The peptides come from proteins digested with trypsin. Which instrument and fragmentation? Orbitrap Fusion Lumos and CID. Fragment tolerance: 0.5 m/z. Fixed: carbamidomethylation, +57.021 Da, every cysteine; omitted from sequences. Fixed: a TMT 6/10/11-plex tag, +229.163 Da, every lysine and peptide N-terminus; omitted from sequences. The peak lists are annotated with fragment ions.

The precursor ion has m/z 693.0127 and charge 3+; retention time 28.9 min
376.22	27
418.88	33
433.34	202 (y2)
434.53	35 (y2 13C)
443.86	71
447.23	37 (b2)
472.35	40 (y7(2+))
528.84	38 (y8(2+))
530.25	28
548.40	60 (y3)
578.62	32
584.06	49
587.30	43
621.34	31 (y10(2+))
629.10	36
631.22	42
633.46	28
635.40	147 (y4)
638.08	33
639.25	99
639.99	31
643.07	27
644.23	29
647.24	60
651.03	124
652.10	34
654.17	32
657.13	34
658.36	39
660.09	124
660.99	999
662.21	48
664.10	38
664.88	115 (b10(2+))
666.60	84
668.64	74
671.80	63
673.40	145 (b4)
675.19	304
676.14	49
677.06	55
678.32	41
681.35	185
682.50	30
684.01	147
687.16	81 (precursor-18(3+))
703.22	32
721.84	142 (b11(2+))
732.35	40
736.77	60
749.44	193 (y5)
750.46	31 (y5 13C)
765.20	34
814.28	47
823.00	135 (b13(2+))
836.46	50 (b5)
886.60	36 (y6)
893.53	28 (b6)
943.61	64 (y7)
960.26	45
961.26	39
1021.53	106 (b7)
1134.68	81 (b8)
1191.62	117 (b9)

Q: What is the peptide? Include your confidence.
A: GCPEYGQLGHNSDGK (99%)

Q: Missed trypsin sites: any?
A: The peptide contains none.

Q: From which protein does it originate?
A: Protein RCC2 (RCC2, Q9P258), residues 279 to 293.

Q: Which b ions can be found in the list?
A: b2, b4, b5, b6, b7, b8, b9, b10, b11 and b13.

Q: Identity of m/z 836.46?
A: The peak at m/z 836.46 is assigned to b5, which represents the first 5 residues (GCPEY), charge 1+.